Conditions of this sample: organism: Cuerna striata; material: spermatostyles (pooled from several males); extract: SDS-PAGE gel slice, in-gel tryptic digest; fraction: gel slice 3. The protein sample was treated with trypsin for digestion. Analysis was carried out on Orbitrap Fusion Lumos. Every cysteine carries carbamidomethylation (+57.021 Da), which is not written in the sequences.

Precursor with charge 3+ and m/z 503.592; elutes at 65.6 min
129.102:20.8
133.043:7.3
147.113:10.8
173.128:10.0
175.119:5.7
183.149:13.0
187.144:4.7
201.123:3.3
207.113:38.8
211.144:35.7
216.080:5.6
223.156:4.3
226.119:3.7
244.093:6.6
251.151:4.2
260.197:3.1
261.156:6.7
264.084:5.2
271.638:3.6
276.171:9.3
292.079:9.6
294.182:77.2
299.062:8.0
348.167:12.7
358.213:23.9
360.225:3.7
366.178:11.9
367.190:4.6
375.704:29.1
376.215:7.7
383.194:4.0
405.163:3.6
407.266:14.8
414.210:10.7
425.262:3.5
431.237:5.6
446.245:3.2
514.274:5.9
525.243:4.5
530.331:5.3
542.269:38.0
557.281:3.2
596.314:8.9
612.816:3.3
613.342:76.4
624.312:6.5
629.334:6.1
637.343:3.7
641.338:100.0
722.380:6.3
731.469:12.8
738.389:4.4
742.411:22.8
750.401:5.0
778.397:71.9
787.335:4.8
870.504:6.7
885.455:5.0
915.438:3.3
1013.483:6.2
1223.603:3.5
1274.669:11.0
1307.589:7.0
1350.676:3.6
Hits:
* SFCMIKPDGIVNK (90%)
Mods: only the fixed ones
Theoretical neutral mass: 1507.7527 Da
Protein: DM10 domain-containing protein (g.26667, A0A1B6FBE1)
Residues: 97-109
Neutral mass: 1507.754 Da
Order not fixed by the main ion series: S1-F2, C3-I5, P7-D8, G9-I10
Assigned peaks: 129.102: y1-H2O; 133.043: imm C(cam); 147.113: y1; 207.113: a2; 261.156: y2; 360.225: y3; 530.331: y5; 742.411: y7; 870.504: y8; 1274.669: y11